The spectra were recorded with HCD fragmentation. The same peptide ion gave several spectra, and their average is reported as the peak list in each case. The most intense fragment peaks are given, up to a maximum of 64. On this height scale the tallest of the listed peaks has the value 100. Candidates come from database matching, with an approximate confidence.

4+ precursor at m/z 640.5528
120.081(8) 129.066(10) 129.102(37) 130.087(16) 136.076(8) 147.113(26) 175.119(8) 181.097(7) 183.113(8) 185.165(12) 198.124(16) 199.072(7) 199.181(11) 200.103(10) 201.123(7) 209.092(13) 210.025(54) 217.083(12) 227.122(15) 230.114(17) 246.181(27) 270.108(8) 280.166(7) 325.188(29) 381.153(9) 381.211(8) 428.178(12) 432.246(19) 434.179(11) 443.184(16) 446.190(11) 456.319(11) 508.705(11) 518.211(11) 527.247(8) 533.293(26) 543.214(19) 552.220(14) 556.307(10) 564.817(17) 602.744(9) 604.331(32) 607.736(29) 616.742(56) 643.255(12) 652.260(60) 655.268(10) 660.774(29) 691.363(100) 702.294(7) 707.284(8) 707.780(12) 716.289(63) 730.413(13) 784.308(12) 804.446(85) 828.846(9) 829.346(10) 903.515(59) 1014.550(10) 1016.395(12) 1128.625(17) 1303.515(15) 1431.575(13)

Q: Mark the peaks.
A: 129.102 -> y(1)-H2O, 130.087 -> y(1)-NH3, 147.113 -> y(1), 183.113 -> internal-IS-H2O, 199.072 -> internal-SE-H2O, 200.103 -> internal-AQ, 201.123 -> internal-IS, 217.083 -> internal-SE, 230.114 -> internal-ATG, 246.181 -> y(2), 325.188 -> internal-PQV, 381.153 -> b(3), 432.246 -> y(4), 434.179 -> b(7)-H2O++, 443.184 -> b(7)++, 508.705 -> b(8)++, 518.211 -> b(4), 533.293 -> y(5), 543.214 -> b(9)-H2O++, 552.220 -> b(9)++, 556.307 -> y(11)-NH3++, 564.817 -> y(11)++, 604.331 -> y(6), 607.736 -> b(10)-H2O++, 616.742 -> b(10)++, 643.255 -> b(11)-H2O++, 652.260 -> b(11)++, 655.268 -> b(5), 691.363 -> y(7), 707.284 -> b(12)-H2O++, 707.780 -> b(12)-NH3++, 716.289 -> b(12)++, 784.308 -> b(6), 804.446 -> y(8), 828.846 -> b(14)++, 829.346 -> b(14)++ isotope, 903.515 -> y(9), 1014.550 -> y(10)-NH3, 1016.395 -> b(8), 1128.625 -> y(11), 1303.515 -> b(11), 1431.575 -> b(12)

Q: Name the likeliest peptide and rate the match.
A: NEHHHETMSEAQPQVISATGEVK (prob. 0.99)

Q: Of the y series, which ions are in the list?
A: y1, y2, y4, y5, y6, y7, y8, y9 and y11.

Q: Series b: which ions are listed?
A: b3, b4, b5, b6, b7, b8, b9, b10, b11, b12 and b14.

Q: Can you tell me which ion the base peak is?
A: What appears at m/z 691.363 is y(7), namely the last 7 residues (SATGEVK), charge 1+.